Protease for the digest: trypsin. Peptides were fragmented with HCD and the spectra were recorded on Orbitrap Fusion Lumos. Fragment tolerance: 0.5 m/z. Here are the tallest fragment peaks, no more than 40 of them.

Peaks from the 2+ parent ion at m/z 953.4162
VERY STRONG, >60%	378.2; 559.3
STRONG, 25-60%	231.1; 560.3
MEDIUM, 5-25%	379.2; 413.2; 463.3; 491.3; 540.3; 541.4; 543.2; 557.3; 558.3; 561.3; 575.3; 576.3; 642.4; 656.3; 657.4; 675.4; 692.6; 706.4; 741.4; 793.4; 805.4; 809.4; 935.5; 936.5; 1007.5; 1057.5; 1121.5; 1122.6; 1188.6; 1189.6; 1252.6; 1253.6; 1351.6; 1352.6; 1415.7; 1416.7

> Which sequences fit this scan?
TEFLYMNSDVM(+15.99)PGEEK
Estimated confidence: 99%

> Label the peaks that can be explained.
{"559.3": "y5", "378.2": "b3", "231.1": "b2", "560.3": "y5 isotope", "1252.6": "y11", "1121.5": "y10", "706.4": "y6", "1415.7": "y12", "1416.7": "y12 isotope", "379.2": "b3 isotope", "463.3": "a4", "491.3": "b4", "1122.6": "y10 isotope", "1253.6": "y11 isotope", "805.4": "y7", "1007.5": "y9"}

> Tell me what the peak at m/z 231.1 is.
m/z 231.1 is labelled b2, which refers to the first 2 residues (TE), charge 1+.

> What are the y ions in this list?
y5, y6, y7, y9, y10, y11 and y12.

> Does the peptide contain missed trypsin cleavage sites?
There are none.